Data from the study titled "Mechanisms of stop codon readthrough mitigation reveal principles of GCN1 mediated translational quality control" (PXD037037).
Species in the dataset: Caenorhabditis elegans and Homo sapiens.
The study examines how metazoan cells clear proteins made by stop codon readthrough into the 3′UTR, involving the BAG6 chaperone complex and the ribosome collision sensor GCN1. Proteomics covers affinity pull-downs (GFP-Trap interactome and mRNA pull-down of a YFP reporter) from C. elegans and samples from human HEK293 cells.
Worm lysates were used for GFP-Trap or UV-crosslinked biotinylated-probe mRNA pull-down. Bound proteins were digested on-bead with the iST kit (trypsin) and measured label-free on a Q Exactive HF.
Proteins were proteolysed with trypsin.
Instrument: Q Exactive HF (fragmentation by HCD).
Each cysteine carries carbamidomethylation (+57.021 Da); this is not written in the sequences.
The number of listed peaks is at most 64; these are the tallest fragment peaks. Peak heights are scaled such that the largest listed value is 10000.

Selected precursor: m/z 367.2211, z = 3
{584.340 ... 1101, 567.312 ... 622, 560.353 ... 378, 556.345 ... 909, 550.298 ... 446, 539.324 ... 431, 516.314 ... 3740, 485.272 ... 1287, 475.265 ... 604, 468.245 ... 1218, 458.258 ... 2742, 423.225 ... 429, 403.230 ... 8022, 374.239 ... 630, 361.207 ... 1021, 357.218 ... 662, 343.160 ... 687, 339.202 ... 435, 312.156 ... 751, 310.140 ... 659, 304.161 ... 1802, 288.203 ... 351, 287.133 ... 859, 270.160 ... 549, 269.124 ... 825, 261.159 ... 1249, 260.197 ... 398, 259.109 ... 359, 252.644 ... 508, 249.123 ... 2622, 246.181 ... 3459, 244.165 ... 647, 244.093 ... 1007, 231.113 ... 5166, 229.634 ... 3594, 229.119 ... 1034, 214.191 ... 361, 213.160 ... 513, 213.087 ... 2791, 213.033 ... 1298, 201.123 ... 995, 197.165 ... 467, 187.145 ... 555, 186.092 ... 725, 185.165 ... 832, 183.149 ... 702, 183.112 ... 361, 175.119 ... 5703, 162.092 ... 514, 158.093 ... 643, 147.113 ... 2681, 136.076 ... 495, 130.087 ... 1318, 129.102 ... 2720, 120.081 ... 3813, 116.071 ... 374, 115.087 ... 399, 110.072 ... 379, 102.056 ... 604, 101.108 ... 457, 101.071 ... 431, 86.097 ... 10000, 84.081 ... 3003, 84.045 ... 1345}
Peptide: KLDQVIVER
How sure: near certain
Formula: C48H86N14O15
Monoisotopic mass: 1098.6397 Da
Precursor mass error: +1.6 ppm
Explained intensity: 45%
Cleavages seen: 5 of 8
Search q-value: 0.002
Protein: Myosin-11 (nmy-1, Q20641)
Position in protein: 880-888
Species: Caenorhabditis elegans
Neutral mass: 1098.641 Da
Residues the ladder does not order: K1-Q4
Assigned peaks:
{584.340 ... 1101 = b5, 567.312 ... 622 = b5-NH3, 560.353 ... 378 = none, 556.345 ... 909 = a5, 550.298 ... 446 = none, 539.324 ... 431 = none, 516.314 ... 3740 = y4, 485.272 ... 1287 = b4, 475.265 ... 604 = none, 468.245 ... 1218 = b4-NH3, 458.258 ... 2742 = none, 423.225 ... 429 = none, 403.230 ... 8022 = y3, 374.239 ... 630 = none, 361.207 ... 1021 = none, 357.218 ... 662 = none, 343.160 ... 687 = DQV internal, 339.202 ... 435 = b3-H2O, 312.156 ... 751 = none, 310.140 ... 659 = none, 304.161 ... 1802 = y2, 288.203 ... 351 = none, 287.133 ... 859 = y2-NH3, 270.160 ... 549 = none, 269.124 ... 825 = none, 261.159 ... 1249 = none, 260.197 ... 398 = none, 259.109 ... 359 = none, 252.644 ... 508 = none, 249.123 ... 2622 = none, 246.181 ... 3459 = none, 244.165 ... 647 = none, 244.093 ... 1007 = none, 231.113 ... 5166 = none, 229.634 ... 3594 = none, 229.119 ... 1034 = none, 214.191 ... 361 = a2, 213.160 ... 513 = none, 213.087 ... 2791 = none, 213.033 ... 1298 = none, 201.123 ... 995 = none, 197.165 ... 467 = none, 187.145 ... 555 = none, 186.092 ... 725 = none, 185.165 ... 832 = none, 183.149 ... 702 = none, 183.112 ... 361 = none, 175.119 ... 5703 = y1, 162.092 ... 514 = none, 158.093 ... 643 = y1-NH3, 147.113 ... 2681 = none, 136.076 ... 495 = none, 130.087 ... 1318 = none, 129.102 ... 2720 = none, 120.081 ... 3813 = none, 116.071 ... 374 = none, 115.087 ... 399 = none, 110.072 ... 379 = none, 102.056 ... 604 = immonium E, 101.108 ... 457 = a1, 101.071 ... 431 = immonium Q, 86.097 ... 10000 = immonium L/I, 84.081 ... 3003 = immonium K-NH3, 84.045 ... 1345 = immonium E-H2O}